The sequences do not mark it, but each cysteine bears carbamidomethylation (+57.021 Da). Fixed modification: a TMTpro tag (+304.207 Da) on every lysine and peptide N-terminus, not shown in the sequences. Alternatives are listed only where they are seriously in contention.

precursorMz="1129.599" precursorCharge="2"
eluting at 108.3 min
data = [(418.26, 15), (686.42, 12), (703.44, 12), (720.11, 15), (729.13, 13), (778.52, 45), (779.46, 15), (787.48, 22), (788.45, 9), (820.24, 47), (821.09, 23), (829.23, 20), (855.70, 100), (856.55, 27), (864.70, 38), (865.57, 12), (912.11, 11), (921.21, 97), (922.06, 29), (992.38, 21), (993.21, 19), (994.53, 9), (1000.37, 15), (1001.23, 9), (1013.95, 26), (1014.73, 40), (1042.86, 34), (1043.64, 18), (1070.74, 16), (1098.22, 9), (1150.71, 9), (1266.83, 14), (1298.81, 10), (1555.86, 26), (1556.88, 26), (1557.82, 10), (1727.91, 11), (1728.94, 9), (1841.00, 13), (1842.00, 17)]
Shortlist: {"LLGGLGGEEDTGRPWGPSR": "98%"}
Modifications: only the fixed ones; Calculated monoisotopic mass: 2257.1776 Da; Bonds covered: 6 of 18; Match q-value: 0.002; Protein's organism: Homo sapiens; Stretches of unproven order: G3-D10, T11-G12, R13-P14, W15-S18
Matched peaks: 855.70 is y7 | 1013.95 is y9 | 1727.91 is y17 | 864.70 is y17^2+ | 1841.00 is y18 | 921.21 is y18^2+ | 418.26 is b1 | 829.23 is b14^2+ | 1042.86 is b18^2+ | 912.11 is y18-H2O^2+ | 820.24 is b14-H2O^2+ | 856.55 is y7 iso1 | 1728.94 is y17 iso1 | 1842.00 is y18 iso1

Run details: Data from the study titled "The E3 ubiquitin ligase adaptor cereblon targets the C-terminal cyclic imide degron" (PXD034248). Taxon: Homo sapiens. Protease for the digest: trypsin. Fragmented using CID. Fragment tolerance: 0.5 m/z.